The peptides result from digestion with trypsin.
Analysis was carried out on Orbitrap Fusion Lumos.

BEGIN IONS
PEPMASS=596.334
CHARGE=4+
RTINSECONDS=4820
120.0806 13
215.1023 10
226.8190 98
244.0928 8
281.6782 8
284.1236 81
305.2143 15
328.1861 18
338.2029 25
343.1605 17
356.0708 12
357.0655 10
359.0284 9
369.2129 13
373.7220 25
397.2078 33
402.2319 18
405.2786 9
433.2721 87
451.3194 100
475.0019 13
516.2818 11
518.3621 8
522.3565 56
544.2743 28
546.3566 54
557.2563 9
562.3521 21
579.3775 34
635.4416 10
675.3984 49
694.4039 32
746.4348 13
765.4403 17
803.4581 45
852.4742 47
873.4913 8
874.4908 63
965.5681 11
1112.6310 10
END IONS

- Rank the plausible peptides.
  (+304.21)-QIEAGAPADLFISADQK(+304.21), very strong

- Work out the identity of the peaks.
  F immonium 120.0806
int(DQ) 244.0928
y2-NH3^2 281.6782
int(PAD) 284.1236
intact tag 305.2143
int(PADL) 397.2078
a1 405.2786
b1 433.2721
y1 451.3194
a2 518.3621
int(PADLF) 544.2743
b2 546.3566
y2-NH3 562.3521
y2 579.3775
b3 675.3984
y3 694.4039
b4 746.4348
y4 765.4403
b5 803.4581
y5 852.4742
b6 874.4908
y7 1112.6310

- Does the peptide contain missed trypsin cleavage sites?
  Zero missed sites.

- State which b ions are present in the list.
  b1, b2, b3, b4, b5 and b6.